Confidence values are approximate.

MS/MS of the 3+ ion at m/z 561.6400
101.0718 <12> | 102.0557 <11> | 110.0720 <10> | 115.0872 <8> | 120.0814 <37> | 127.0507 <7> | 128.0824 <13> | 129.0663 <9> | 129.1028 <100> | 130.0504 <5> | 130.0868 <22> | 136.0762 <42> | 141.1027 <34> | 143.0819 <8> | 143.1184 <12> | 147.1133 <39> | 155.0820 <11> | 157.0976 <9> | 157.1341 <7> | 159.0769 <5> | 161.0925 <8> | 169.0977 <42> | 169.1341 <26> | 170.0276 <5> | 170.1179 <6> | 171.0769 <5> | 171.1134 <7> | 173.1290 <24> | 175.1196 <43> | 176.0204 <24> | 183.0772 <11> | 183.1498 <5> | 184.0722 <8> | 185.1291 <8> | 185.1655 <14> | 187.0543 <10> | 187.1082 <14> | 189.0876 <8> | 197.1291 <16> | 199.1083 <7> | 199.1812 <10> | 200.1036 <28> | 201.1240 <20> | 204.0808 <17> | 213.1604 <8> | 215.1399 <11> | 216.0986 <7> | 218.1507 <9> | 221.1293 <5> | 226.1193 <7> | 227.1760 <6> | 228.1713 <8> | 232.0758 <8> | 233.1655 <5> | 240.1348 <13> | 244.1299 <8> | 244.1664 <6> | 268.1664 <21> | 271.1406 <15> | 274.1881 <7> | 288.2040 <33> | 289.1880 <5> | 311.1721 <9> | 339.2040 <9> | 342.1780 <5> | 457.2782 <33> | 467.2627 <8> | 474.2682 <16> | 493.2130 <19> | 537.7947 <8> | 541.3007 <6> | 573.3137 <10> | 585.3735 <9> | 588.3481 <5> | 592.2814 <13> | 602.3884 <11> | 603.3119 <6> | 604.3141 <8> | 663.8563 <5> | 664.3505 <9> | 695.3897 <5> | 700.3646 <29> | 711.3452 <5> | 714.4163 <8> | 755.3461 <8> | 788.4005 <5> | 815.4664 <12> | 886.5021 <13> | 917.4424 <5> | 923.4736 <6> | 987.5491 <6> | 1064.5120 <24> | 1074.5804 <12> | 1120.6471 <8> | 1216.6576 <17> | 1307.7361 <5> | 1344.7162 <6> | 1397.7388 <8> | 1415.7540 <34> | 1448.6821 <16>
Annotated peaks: 147.1133 -> y1; 218.1507 -> y2; 289.1880 -> y3; 457.2782 -> y5; 585.3735 -> y6; 714.4163 -> y7; 815.4664 -> y8; 886.5021 -> y9; 987.5491 -> y10; 1074.5804 -> y11; 537.7947 -> y11^2; 573.3137 -> y12^2; 1216.6576 -> y13; 1344.7162 -> y14; 1415.7540 -> y15; 169.0977 -> b2; 268.1664 -> b3; 339.2040 -> b4; 467.2627 -> b5; 129.1028 -> y1-H2O; 130.0868 -> y1-NH3; 201.1240 -> y2-NH3; 663.8563 -> y14-H2O^2; 664.3505 -> y14-NH3^2; 1397.7388 -> y15-H2O; 141.1027 -> a2; 240.1348 -> int PAA; 271.1406 -> int AQA; 311.1721 -> int PAAA; 342.1780 -> int AQAA; 101.0718 -> imm(Q); 102.0557 -> imm(E)
Assignment: APVAQAASTATEKPAAAK
ID confidence: very strong
Modified residues: none | Mass error: -1.0 ppm | Matched intensity: 41% | Bond coverage: 15 of 17 | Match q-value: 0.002 | Protein's organism: Mus musculus | Specificity: one end was not made by the enzyme | Residues whose order the peaks leave open: A1-P2, P14-A15

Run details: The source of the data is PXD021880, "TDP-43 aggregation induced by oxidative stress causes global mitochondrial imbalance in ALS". Organism(s): Mus musculus. The sample was digested using trypsin. Mass spectrometer: Q Exactive HF. Where isotope peaks gave a fragment's charge, it was converted to its singly charged m/z.